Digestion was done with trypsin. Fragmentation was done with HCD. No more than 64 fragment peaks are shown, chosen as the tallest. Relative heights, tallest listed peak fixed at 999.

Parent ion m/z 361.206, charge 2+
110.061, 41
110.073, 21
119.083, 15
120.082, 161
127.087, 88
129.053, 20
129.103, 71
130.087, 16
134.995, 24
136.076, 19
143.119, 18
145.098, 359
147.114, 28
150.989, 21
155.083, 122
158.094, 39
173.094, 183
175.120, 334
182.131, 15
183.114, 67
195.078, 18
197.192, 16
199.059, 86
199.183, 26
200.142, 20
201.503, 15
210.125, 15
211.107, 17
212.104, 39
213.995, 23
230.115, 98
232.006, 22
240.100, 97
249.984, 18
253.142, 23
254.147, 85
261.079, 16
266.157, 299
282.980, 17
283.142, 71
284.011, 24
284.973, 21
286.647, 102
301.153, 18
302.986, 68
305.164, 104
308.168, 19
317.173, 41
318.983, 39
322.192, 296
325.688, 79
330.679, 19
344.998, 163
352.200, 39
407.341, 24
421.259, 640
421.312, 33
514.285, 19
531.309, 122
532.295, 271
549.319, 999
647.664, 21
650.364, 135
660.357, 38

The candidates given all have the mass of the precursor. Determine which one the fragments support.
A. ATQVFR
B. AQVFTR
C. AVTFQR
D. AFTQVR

A

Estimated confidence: high
Interpreted peaks: 175.120 is y1; 322.192 is y2; 421.259 is y3; 549.319 is y4; 650.364 is y5; 325.688 is y5^2; 173.094 is b2; 301.153 is b3; 158.094 is y1-NH3; 305.164 is y2-NH3; 531.309 is y4-H2O; 532.295 is y4-NH3; 317.173 is y5-NH3^2; 155.083 is b2-H2O; 283.142 is b3-H2O; 145.098 is a2; 352.200 is p-H2O^2; 212.104 is TQ-H2O internal; 230.115 is TQ internal; 120.082 is immonium F